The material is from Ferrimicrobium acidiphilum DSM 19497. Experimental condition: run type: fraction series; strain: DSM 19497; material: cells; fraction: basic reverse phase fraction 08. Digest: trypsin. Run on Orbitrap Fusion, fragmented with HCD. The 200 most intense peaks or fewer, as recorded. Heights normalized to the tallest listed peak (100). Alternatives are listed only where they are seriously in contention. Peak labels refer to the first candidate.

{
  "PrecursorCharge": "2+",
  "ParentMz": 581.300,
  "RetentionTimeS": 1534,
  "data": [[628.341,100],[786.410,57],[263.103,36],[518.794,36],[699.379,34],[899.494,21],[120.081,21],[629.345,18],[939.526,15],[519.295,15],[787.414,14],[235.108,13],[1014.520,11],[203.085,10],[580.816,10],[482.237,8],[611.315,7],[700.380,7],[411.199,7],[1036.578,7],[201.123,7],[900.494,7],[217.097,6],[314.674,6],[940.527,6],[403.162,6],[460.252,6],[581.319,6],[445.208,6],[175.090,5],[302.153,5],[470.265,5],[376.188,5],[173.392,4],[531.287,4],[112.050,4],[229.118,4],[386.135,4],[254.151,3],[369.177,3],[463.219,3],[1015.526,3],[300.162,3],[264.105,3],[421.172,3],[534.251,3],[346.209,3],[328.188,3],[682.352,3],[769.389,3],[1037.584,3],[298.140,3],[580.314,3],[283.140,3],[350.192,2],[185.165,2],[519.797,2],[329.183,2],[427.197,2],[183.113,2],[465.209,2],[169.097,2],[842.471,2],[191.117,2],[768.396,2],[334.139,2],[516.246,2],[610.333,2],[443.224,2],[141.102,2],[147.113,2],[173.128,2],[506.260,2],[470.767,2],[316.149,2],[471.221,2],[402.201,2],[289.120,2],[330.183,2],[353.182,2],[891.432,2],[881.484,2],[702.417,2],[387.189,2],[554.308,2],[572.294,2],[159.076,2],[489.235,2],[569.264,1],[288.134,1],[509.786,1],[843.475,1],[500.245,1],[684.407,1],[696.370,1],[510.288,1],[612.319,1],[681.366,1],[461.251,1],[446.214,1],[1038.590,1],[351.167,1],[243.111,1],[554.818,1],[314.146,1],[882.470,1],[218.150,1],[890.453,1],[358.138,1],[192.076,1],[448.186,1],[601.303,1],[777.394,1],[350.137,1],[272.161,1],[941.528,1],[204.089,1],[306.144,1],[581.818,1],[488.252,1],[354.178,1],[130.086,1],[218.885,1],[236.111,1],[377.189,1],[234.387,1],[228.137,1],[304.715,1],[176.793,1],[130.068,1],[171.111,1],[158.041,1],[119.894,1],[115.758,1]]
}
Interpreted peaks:
mz,ion
147.113,y1
218.150,y2
346.209,y3
460.252,y4
531.287,y5
628.341,y6
314.674,y6^2
699.379,y7
350.192,y7^2
786.410,y8
899.494,y9
1014.520,y10
263.103,b2
376.188,b3
463.219,b4
534.251,b5
130.086,y1-NH3
201.123,y2-NH3
329.183,y3-NH3
443.224,y4-NH3
611.315,y6-NH3
682.352,y7-NH3
768.396,y8-H2O
769.389,y8-NH3
881.484,y9-H2O
882.470,y9-NH3
445.208,b4-H2O
516.246,b5-H2O
235.108,a2
506.260,a5
572.294,precursor-H2O^2
141.102,internal AP-CO
159.076,internal SA
169.097,internal AP
229.118,internal DL
243.111,internal NQ
254.151,internal LSA-H2O
272.161,internal LSA
283.140,internal PAN
298.140,internal DLS-H2O
314.146,internal ANQ
316.149,internal DLS
354.178,internal APAN
387.189,internal DLSA
411.199,internal PANQ
482.237,internal PANQA
120.081,imm. F
236.111,a2+i
264.105,b2+i
377.189,b3+i
446.214,b4-H2O+i
461.251,y4+i
612.319,y6-NH3+i
629.345,y6+i
700.380,y7+i
787.414,y8+i
900.494,y9+i
1015.526,y10+i
Top candidate: FDLSAPANQAK (confidence 99%)
Mods: none
Molecular formula: C51H80N14O17
Explained intensity: 66%
Bond coverage: 10 of 10
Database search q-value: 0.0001
Observed mass: 1160.585 Da